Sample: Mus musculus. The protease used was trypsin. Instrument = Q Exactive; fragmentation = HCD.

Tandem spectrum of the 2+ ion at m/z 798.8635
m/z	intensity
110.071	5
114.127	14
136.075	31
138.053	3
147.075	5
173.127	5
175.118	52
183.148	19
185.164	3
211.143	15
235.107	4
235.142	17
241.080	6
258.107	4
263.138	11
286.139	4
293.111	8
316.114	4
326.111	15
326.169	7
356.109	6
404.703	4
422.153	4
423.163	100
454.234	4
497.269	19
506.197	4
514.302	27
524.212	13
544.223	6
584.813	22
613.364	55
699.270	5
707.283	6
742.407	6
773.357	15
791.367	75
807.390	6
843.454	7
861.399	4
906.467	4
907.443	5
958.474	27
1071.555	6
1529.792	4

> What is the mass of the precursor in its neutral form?
Subtract 1.00728 from the m/z and multiply the result by 2: 1595.712 Da.

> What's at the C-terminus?
Arginine (R).

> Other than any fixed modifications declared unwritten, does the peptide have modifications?
Yes, report trioxidation on C13.

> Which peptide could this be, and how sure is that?
VYEEDAVPGLTPC[+47.9847]R (confidence 0.90)

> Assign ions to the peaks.
423.163 = y3 | 791.367 = y7 | 175.118 = y1 | 136.075 = immonium Y | 235.142 = a2 | 326.111 = y2 | 773.357 = y7-H2O | 524.212 = y4 | 263.138 = b2 | 293.111 = int. YE | 707.283 = b6 | 316.114 = int. EDA | 506.197 = y4-H2O | 286.139 = int. DAV | 422.153 = int. YEE

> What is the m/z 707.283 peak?
The signal at m/z 707.283 corresponds to b6, namely the first 6 residues (VYEEDA), charge 1+.

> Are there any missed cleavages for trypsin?
None were missed.